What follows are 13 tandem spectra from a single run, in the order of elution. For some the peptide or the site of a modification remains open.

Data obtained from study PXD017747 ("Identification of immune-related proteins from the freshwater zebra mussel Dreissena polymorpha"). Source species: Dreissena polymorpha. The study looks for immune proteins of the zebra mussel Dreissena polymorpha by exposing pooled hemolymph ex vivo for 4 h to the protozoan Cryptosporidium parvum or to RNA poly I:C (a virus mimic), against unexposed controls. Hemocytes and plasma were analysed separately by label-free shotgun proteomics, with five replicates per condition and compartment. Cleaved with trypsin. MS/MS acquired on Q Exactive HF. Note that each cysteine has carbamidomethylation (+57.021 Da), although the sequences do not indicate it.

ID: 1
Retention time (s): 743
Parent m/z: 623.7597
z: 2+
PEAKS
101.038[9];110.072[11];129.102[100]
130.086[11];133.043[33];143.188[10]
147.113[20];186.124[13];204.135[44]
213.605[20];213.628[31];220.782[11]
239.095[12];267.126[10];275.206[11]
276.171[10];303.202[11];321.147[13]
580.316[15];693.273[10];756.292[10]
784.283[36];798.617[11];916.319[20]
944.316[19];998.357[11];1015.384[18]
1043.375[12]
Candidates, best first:
* RYSCGCCVGK	very likely, 90%
Identified fragments:
- y1-18, 129.102
- y2, 204.135
- b6, 784.283
- immonium C(cam), 133.043
- y1, 147.113
- a7, 916.319
- b7, 944.316
- a8, 1015.384
- y2-18, 186.124
- b8, 1043.375
- y3, 303.202
- y1-17, 130.086
- a6, 756.292

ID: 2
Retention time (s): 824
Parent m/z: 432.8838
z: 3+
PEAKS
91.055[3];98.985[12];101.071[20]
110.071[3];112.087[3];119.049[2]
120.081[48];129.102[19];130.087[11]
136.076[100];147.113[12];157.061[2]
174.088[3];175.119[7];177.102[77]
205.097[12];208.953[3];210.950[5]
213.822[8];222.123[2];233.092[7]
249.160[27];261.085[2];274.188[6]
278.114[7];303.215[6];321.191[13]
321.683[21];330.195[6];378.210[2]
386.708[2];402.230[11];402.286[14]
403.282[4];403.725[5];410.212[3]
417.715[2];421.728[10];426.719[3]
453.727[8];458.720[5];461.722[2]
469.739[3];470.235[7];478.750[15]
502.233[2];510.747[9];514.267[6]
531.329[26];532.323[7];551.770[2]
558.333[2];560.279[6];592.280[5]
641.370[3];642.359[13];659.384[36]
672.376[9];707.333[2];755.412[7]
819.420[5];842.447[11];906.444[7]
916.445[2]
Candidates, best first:
* LYNSM[Oxidation]NRPGTK	near certain, 99%
Identified fragments:
- immonium Y, 136.076
- a2, 249.160
- y1-18, 129.102
- y9-64^2, 478.750
- y1, 147.113
- y8-64, 842.447
- y1-17, 130.087
- y4, 402.230
- y8-64^2, 421.728
- y6, 672.376
- y9^2, 510.747
- y8^2, 453.727
- y8, 906.444
- y7-64, 755.412
- y10-64^2, 560.279
- y10^2, 592.280
- y7, 819.420
- immonium R-17, 112.087
- y7^2, 410.212
- y5, 558.333
- y7-64^2, 378.210
- y9-17^2, 502.233

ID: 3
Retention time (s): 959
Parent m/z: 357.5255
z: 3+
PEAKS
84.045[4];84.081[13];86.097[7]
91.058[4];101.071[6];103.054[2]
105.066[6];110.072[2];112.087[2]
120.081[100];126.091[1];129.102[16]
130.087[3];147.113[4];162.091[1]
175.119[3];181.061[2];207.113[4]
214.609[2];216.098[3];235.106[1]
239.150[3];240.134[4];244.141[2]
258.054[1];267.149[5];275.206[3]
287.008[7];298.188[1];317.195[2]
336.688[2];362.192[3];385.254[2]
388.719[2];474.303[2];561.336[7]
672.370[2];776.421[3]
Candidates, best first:
* FFSQSAQKK	near certain, 99%
Identified fragments:
- immonium F, 120.081
- y1-18, 129.102
- immonium K-17, 84.081
- y5, 561.336
- immonium Q, 101.071
- a2, 267.149
- y1, 147.113
- immonium Q-17, 84.045
- internal FS-28, 207.113
- internal SQ, 216.098
- y1-17, 130.087
- y2, 275.206
- y7, 776.421
- y6-17, 672.370
- y6-17^2, 336.688
- y4, 474.303
- y7^2, 388.719
- y3-18, 385.254
- internal FS, 235.106

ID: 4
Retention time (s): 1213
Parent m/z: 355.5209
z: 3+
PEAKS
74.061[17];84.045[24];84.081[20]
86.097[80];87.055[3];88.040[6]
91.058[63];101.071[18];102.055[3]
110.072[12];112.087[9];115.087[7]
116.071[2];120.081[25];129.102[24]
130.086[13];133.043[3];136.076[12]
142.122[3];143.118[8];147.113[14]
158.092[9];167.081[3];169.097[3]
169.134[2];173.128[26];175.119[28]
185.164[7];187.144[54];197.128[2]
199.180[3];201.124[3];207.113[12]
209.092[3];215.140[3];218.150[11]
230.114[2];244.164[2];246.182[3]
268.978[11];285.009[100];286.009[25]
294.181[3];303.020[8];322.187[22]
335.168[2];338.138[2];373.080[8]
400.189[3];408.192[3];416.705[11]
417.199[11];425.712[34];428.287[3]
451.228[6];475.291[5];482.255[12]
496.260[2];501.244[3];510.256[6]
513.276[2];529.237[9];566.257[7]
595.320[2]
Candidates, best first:
* TIQRDEFR	near certain, 99%
Identified fragments:
- immonium L/I, 86.097
- a2, 187.144
- y6^2, 425.712
- y1, 175.119
- immonium F, 120.081
- immonium E-18, 84.045
- y2, 322.187
- immonium Q, 101.071
- a1, 74.061
- y7^2, 482.255
- y6-18^2, 416.705
- y6-17^2, 417.199
- immonium R-17, 112.087
- internal QRDE, 529.237
- y1-17, 158.092
- y4, 566.257
- y3, 451.228
- immonium D, 88.040
- b2, 215.140
- immonium E, 102.055
- b2-18, 197.128
- internal IQRD, 513.276

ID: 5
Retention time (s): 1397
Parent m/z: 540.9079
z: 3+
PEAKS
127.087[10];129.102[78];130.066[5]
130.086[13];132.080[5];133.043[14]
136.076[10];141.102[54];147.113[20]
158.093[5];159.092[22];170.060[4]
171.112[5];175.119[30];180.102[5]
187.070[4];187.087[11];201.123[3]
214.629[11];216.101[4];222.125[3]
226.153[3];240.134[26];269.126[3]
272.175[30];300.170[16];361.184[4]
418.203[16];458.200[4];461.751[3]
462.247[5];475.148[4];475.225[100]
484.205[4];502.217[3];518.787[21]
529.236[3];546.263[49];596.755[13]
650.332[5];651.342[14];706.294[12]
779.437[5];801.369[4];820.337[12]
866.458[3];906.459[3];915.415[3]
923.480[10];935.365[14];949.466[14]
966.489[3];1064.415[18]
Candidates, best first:
* LWEKEDNCAGGGER	near certain, 99%
Identified fragments:
- y5, 475.225
- y6, 546.263
- y1, 175.119
- a2, 272.175
- immonium W, 159.092
- y10, 1064.415
- y4, 418.203
- b2, 300.170
- y9, 935.365
- immonium C(cam), 133.043
- y11^2, 596.755
- y7, 706.294
- y8, 820.337
- y1-17, 158.093
- y3, 361.184
- b6, 801.369
- internal GE, 187.070
- y5-17, 458.200
- internal EKED, 502.217
- b7, 915.415
- y6-17, 529.236

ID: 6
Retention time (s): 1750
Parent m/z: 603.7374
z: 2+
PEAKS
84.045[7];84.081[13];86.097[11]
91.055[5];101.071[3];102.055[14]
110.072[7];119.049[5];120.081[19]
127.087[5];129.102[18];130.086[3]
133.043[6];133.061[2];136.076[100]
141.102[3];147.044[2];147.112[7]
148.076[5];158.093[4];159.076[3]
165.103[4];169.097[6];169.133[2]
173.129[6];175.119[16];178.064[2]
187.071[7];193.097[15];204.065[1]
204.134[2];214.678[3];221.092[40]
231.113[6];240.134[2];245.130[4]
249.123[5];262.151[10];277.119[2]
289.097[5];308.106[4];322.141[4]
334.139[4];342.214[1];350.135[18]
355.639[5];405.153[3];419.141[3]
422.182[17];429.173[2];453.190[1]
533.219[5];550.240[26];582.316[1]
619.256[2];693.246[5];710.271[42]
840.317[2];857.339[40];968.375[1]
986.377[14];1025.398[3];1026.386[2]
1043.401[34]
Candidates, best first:
* YGEFCQCSR	near certain, 99%
Identified fragments:
- immonium Y, 136.076
- y5, 710.271
- b2, 221.092
- y6, 857.339
- y8, 1043.401
- y4, 550.240
- immonium F, 120.081
- b3, 350.135
- y3, 422.182
- y1, 175.119
- a2, 193.097
- y7, 986.377
- immonium E, 102.055
- y2, 262.151
- internal GE, 187.071
- immonium E-18, 84.045
- immonium C(cam), 133.043
- y4-17, 533.219
- y5-17, 693.246
- internal CQ, 289.097
- internal EF-28, 249.123
- y5^2, 355.639
- internal FC, 308.106
- a3, 322.141
- y1-17, 158.093
- internal GEF, 334.139
- y3-17, 405.153
- immonium Q, 101.071
- y8-18, 1025.398
- internal GE-28, 159.076
- y8-17, 1026.386
- y6^2, 429.173
- internal EF, 277.119
- y6-17, 840.317
- y7-18, 968.375

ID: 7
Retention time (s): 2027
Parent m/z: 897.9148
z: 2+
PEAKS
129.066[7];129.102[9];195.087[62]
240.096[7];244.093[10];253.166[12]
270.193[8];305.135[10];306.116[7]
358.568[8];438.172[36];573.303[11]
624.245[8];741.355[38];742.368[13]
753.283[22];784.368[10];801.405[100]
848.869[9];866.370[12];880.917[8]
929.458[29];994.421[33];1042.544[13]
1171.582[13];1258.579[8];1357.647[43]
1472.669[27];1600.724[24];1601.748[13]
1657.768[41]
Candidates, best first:
* HGQDGEELQPMGGGQRV	near certain, 99%
Identified fragments:
- y8, 801.405
- b2, 195.087
- y13, 1357.647
- y16, 1657.768
- b4, 438.172
- b9, 994.421
- y9, 929.458
- y14, 1472.669
- y15, 1600.724
- b7, 753.283
- y11, 1171.582
- y10, 1042.544
- b8, 866.370
- y6, 573.303
- b3-18, 305.135
- y8-17, 784.368
- internal QD, 244.093
- b6, 624.245
- b3-17, 306.116

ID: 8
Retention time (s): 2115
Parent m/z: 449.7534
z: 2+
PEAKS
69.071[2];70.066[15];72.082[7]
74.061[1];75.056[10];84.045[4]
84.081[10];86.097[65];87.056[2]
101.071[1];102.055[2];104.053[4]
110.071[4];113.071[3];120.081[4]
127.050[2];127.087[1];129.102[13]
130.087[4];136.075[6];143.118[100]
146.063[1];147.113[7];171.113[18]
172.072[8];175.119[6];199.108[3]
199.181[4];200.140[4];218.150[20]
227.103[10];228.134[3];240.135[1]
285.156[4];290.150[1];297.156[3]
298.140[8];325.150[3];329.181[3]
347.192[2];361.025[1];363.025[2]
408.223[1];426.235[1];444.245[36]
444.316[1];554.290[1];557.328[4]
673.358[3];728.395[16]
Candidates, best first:
* GIGNLPEAK	near certain, 99%
Identified fragments:
- a2, 143.118
- immonium L/I, 86.097
- y4, 444.245
- y2, 218.150
- b2, 171.113
- y7, 728.395
- immonium P, 70.066
- y1-18, 129.102
- immonium K-17, 84.081
- internal PE, 227.103
- internal GN, 172.072
- internal PEA, 298.140
- y1, 147.113
- y1-17, 130.087
- a3, 200.140
- y5, 557.328
- immonium E-18, 84.045
- internal IGN, 285.156
- internal PE-28, 199.108
- y3-18, 329.181
- b4-17, 325.150
- b3, 228.134
- immonium N, 87.056
- immonium E, 102.055
- y3, 347.192
- y4-18, 426.235

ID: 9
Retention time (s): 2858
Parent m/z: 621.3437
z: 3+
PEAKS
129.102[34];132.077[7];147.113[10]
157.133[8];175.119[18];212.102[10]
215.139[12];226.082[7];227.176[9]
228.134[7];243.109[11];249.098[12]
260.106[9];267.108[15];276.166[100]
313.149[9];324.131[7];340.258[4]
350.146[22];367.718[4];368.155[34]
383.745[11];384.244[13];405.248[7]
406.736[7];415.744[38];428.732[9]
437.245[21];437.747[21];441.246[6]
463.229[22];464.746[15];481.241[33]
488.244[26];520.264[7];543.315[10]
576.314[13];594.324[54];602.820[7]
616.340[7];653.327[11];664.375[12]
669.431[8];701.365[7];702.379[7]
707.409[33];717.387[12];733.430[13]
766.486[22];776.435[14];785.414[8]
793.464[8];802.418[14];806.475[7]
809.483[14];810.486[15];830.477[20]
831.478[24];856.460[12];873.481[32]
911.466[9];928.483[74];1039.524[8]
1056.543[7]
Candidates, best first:
* [Acetyl]-SHTILLVQPNTKPDTR	near certain, 99%
Identified fragments:
- y2, 276.166
- y8, 928.483
- b5, 594.324
- b3, 368.155
- b4, 481.241
- b6, 707.409
- y4, 488.244
- b4-18, 463.229
- b3-18, 350.146
- y1, 175.119
- b2, 267.108
- y8^2, 464.746
- b5-18, 576.314
- internal TI, 215.139
- y6, 717.387
- b2-18, 249.098
- internal PNTKPD, 653.327
- internal PN, 212.102
- internal IL, 227.176
- internal PNT, 313.149
- y8-17, 911.466
- b14-17^2, 785.414
- y9-17, 1039.524
- y9-17^2, 520.264
- y5, 616.340
- y9, 1056.543
- b7, 806.475
- internal VQ, 228.134
- internal PNTK, 441.246
- internal ILL, 340.258

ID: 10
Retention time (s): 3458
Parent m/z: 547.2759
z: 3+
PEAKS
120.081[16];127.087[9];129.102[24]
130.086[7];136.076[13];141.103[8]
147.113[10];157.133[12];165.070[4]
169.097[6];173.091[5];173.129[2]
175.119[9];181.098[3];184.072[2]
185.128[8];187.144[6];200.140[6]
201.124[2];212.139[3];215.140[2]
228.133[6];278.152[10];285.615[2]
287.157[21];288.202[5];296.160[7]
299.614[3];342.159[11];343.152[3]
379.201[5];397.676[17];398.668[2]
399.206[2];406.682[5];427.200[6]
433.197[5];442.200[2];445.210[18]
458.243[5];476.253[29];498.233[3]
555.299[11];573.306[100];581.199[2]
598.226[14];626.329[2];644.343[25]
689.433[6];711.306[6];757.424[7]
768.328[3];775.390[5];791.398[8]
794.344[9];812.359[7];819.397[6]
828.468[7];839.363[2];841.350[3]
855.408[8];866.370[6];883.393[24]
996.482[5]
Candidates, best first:
* CSLLVIAAIGCCFR	very likely, 85%
* CSLLVAIAIGCCFR	long shot, 5%
Identified fragments for the first candidate:
- b5, 573.306
- y7, 883.393
- immonium F, 120.081
- b5-18, 555.299
- y1, 175.119
- y6, 812.359
- b7, 757.424
- b8, 828.468
- y7-17, 866.370
- y6^2, 406.682
- y7^2, 442.200

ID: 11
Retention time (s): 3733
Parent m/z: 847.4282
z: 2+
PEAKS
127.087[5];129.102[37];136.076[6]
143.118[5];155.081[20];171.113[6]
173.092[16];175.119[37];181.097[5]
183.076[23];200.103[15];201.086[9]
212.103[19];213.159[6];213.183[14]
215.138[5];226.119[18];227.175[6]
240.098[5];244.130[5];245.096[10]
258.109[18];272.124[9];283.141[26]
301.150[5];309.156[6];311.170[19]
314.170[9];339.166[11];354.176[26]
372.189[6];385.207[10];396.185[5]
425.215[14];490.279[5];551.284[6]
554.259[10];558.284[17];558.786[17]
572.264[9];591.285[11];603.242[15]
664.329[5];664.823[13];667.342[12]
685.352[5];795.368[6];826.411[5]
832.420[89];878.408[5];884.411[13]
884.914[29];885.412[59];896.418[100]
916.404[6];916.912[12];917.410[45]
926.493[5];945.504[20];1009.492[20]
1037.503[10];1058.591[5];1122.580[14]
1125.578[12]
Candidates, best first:
* GAATAAELIPTM[Oxidation]QEFK	very likely, 90%
Identified fragments:
- y7, 896.418
- y7-64, 832.420
- y1-18, 129.102
- b4-18, 283.141
- b5-18, 354.176
- y8-64, 945.504
- y8, 1009.492
- internal AAT-18, 226.119
- internal PTM[Oxidation]QE, 603.242
- b3, 200.103
- b6-18, 425.215
- y9, 1122.580
- b8-18, 667.342
- b12-18, 1125.578
- b7-18, 554.259
- internal AAEL, 385.207
- b7, 572.264
- internal AAE, 272.124
- internal AEL, 314.170
- b5, 372.189
- y4, 551.284
- y9-64, 1058.591
- internal AAT, 244.130
- b4, 301.150
- y7-18, 878.408
- b8, 685.352

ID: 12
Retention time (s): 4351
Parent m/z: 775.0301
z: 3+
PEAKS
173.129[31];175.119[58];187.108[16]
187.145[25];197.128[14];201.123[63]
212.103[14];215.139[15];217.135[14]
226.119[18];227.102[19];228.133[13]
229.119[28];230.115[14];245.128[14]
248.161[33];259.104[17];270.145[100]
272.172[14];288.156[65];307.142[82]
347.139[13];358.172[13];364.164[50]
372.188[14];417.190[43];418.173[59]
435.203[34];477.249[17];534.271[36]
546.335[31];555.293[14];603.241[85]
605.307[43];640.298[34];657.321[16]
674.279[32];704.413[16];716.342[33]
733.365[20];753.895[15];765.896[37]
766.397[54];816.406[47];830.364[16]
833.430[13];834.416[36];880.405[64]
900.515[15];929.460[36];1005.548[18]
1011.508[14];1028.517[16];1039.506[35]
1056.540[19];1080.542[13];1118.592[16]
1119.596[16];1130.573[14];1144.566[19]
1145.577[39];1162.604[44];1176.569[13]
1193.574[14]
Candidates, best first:
* VSGNLDAPEGGFDAIM[Oxidation]QAVQCK	very likely, 90%
Identified fragments:
- internal PEGGFD, 603.241
- y2, 307.142
- y7, 880.405
- y3-17, 418.173
- y7-64, 816.406
- y3-18, 417.190
- y5, 605.307
- y4, 534.271
- b7-17, 640.298
- y3, 435.203
- y6-17, 716.342
- y6, 733.365
- b3-18, 226.119
- internal SGN, 259.104
- b2, 187.108
- b7, 657.321
- internal SGNL, 372.188
- internal M[Oxidation]QA, 347.139
- b4, 358.172

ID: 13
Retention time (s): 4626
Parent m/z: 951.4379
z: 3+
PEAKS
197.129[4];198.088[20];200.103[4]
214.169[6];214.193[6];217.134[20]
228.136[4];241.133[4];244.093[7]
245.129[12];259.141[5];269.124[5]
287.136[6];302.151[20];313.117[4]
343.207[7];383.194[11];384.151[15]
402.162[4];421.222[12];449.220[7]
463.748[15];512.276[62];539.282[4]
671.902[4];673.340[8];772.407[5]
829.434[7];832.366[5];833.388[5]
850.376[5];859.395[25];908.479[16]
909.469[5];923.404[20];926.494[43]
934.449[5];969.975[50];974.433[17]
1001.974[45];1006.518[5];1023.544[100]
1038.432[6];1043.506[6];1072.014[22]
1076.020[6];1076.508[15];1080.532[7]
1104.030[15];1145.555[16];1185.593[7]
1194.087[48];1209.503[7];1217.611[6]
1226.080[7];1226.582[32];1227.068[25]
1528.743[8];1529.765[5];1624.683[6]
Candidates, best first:
* GTGADPFGFPTLVRPWDDGSNSM[Oxidation]ANAR	toss-up, 60%
Identified fragments:
- y18-64^2, 969.975
- y22-64^2, 1194.087
- y18^2, 1001.974
- b3-18, 198.088
- y9, 923.404
- y10-64, 974.433
- b5-18, 384.151
- y20^2, 1104.030
- y22^2, 1226.080
- y10, 1038.432
- b4, 287.136
- b4-18, 269.124
- b9, 850.376
- a4, 259.141
- b9-18, 832.366
- b5, 402.162